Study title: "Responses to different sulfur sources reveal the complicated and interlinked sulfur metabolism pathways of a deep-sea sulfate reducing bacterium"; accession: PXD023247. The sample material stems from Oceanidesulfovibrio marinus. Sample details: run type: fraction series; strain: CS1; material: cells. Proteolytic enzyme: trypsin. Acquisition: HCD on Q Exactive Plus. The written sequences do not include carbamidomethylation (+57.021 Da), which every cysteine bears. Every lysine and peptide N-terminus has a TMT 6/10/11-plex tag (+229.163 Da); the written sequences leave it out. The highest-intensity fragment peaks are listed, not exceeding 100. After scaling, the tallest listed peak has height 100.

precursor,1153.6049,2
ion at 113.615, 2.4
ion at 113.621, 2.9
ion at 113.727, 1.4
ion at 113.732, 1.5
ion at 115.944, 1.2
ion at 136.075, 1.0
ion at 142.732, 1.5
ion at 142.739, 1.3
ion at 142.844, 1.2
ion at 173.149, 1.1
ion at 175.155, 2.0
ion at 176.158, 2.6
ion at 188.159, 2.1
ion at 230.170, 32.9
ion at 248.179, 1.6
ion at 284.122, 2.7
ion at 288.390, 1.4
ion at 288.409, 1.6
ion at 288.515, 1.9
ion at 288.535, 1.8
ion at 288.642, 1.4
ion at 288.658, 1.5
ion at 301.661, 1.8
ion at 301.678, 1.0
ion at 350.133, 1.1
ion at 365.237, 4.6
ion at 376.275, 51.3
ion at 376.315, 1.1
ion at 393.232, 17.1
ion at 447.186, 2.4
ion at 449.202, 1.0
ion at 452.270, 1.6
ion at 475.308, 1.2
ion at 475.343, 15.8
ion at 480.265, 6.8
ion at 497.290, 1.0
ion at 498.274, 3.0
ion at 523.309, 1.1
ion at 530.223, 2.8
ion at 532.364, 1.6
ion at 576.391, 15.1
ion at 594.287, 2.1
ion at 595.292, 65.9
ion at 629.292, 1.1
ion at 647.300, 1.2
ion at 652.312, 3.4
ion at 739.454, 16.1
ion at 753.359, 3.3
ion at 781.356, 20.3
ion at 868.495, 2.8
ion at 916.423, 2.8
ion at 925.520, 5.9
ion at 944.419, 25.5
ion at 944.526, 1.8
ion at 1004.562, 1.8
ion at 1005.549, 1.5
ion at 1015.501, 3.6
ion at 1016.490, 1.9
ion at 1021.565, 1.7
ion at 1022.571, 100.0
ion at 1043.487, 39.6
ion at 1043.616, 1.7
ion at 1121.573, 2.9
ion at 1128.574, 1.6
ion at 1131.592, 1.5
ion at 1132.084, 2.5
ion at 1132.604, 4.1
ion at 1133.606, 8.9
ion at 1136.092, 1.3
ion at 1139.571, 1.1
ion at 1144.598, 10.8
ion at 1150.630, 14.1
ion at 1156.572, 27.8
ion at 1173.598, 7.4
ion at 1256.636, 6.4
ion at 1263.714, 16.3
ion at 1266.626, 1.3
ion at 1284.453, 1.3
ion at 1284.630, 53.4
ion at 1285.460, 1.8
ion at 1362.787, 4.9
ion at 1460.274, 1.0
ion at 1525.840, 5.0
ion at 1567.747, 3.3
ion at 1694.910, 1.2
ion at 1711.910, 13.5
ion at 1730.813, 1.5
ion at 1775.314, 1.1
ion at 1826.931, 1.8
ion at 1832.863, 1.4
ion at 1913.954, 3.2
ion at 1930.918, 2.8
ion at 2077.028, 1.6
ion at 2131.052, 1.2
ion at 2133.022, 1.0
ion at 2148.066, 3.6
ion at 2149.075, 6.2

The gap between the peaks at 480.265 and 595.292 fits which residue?
The step is 115.027; aspartate (D) has residue mass 115.027 and matches it.

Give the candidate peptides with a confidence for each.
YSDGEYVLQPGEYTVK
Assignment confidence: firm, 99%

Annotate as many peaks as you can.
1022.571 → y7
595.292 → b3
1284.630 → b9
376.275 → y1
1043.487 → b7
230.170 → cleaved tag
1156.572 → b8
944.419 → b6
781.356 → b5
393.232 → b1
1263.714 → y9
739.454 → y4
475.343 → y2
576.391 → y3
1150.630 → y8
1711.910 → y13
1144.598 → p-H2O^2+
1133.606 → y8-NH3
480.265 → b2
1256.636 → a9
925.520 → y6
1525.840 → y11
1362.787 → y10
365.237 → a1
652.312 → b4
753.359 → a5
1567.747 → b12
1913.954 → y15
868.495 → y5
1930.918 → b15
916.423 → a6
284.122 → int(PGE)
447.186 → int(PGEY)
1826.931 → y14
1004.562 → y7-H2O
452.270 → a2
1128.574 → a8
1730.813 → b13
1005.549 → y7-NH3
1266.626 → b9-H2O
647.300 → int(PGEYTV)
350.133 → int(GEY)
136.075 → imm(Y)
449.202 → int(GEYV)

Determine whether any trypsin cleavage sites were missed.
Count: 0.